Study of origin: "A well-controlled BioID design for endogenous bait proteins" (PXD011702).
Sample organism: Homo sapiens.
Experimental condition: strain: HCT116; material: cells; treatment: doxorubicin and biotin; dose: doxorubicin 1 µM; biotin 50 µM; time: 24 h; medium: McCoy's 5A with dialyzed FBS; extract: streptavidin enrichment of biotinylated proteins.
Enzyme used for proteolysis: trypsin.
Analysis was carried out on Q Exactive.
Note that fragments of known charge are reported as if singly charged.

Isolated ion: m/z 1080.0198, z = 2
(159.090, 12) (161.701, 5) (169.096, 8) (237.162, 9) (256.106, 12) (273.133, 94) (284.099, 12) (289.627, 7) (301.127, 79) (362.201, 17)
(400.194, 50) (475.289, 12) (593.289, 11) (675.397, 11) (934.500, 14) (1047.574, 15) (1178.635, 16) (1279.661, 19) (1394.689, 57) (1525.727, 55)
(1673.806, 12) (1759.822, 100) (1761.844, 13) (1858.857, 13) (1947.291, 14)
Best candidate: NWVSFMDTMLQMSILGSAK
Probability: 0.99
Chemical formula: C95H151N23O28S3 | Monoisotopic mass: 2158.0261 Da | Matched intensity: 82% | Cleavages seen: 10 of 18 | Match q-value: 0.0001 | Protein: Fatty acid synthase (FASN, P49327) | Residues: 1025-1043 | Species: Homo sapiens | Residues the ladder does not order: N1-W2, S4-F5, T8-M9, Q11-M12, S13-I14, G16-K19
Explained peaks:
362.20 y4
475.29 y5
675.40 y7
934.50 y9
1047.57 y10
1279.66 y12
1394.69 y13
1525.73 y14
1759.82 y16
301.13 b2
400.19 b3
284.10 b2-NH3
273.13 a2
159.09 Imm-W